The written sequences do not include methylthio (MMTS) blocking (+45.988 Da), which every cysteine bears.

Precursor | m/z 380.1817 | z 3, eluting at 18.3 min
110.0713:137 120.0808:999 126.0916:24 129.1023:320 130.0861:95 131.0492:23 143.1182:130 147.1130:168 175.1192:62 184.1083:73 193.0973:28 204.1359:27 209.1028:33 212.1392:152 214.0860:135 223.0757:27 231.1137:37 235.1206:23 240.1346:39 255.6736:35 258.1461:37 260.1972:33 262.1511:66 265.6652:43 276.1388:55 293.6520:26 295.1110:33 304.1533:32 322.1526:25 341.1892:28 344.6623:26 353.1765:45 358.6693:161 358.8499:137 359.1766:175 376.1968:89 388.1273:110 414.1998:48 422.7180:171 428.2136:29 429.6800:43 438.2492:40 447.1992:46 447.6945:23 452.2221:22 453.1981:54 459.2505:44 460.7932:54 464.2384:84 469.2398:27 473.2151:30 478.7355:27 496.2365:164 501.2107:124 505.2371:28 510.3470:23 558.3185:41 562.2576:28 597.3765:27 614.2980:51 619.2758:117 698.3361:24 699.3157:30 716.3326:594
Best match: FM[Oxidation]KPGGENSR
How sure: 99%
Modifications: oxidation on M2
Formula: C47H75N15O16S
Theoretical neutral mass: 1137.5237 Da
Source protein: Sterol carrier protein 2 (Scp2, P11915)
Identified fragments:
  120.0808 imm F
  716.3326 y7+
  422.7180 y8++
  496.2365 y9++
  358.6693 y7++
  358.8499 precursor-CH4SO+++
  619.2758 y6+
  376.1968 y3+
  464.2384 y9-CH4SO++
  262.1511 y2+
  175.1192 y1+
  276.1388 internal-M[Oxidation]K
  414.1998 y8-NH3++
  231.1137 b2-CH4SO+
  295.1110 b2+
  505.2371 y4+
  562.2576 y5+

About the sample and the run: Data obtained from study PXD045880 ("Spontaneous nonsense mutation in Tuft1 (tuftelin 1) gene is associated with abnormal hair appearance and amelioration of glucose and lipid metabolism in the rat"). The analysed material came from Rattus norvegicus. Experimental condition: strain: BXH6 recombinant inbred; material: liver; genotype: wild type. Proteins were subjected to digestion with trypsin. Data were collected with HCD fragmentation on Orbitrap Exploris 480.